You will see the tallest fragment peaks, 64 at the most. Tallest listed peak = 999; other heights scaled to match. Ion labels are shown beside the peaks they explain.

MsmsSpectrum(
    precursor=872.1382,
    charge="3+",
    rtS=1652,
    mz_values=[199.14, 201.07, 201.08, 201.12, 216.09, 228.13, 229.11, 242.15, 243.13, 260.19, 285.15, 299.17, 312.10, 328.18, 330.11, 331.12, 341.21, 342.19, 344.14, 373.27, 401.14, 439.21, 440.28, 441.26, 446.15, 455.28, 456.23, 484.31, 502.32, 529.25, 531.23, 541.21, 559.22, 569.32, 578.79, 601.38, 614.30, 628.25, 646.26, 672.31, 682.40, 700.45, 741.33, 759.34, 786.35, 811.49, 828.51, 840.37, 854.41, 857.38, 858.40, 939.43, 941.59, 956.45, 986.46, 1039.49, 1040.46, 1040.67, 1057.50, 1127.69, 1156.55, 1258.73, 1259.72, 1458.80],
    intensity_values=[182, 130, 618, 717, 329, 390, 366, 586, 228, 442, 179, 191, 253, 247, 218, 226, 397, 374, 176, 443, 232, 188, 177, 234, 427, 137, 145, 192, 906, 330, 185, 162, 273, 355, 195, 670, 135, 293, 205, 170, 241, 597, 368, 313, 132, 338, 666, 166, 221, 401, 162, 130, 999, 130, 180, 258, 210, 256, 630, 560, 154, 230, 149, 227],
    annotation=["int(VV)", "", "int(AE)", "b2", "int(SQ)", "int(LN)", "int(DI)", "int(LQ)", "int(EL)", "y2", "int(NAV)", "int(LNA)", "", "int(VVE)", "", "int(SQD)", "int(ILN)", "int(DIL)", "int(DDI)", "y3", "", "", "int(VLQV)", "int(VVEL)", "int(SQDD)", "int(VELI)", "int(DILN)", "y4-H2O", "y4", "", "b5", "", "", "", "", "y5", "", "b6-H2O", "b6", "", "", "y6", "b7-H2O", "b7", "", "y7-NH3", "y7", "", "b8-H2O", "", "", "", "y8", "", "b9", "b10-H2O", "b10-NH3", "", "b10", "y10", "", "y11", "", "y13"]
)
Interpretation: SISQDDILNAVAEMSVLQVVELIK, very strong, 99%
Molecular formula: C114H196N28O39S | Calculated mass: 2613.3935 Da | Precursor mass error: -0.3 ppm | Share of listed intensity explained: 77% | Cleavages seen: 16 of 23 | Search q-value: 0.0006

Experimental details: Enzymatic digestion was performed using trypsin. Instrument: Q Exactive (fragmentation by HCD).